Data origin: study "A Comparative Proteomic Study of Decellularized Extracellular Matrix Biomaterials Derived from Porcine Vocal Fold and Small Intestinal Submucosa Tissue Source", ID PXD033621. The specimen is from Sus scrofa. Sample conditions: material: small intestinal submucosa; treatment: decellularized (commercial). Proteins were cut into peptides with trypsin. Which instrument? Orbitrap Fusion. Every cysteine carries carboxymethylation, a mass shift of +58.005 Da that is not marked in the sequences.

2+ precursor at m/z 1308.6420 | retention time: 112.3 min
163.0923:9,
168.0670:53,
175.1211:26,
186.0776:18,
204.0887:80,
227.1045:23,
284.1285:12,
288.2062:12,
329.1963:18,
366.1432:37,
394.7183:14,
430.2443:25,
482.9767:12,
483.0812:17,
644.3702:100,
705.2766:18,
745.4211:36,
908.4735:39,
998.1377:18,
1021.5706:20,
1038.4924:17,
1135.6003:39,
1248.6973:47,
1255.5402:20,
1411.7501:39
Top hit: LIPEFSEDCLYLNIYTPADLTK - high
Formula: C120H182N24O39S | Monoisotopic mass: 2615.2717 Da | Mass error: -0.9 ppm | Matched intensity: 50% | Bonds covered: 7 of 21 | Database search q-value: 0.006 | Measured neutral mass: 2615.269 Da | Order taken from the database: L1-L10, P17-K22
Marked peaks:
644.3702,y6
745.4211,y7
908.4735,y8
1021.5706,y9
1135.6003,y10
1248.6973,y11
1411.7501,y12
227.1045,int PE
284.1285,int PAD
705.2766,int PEFSED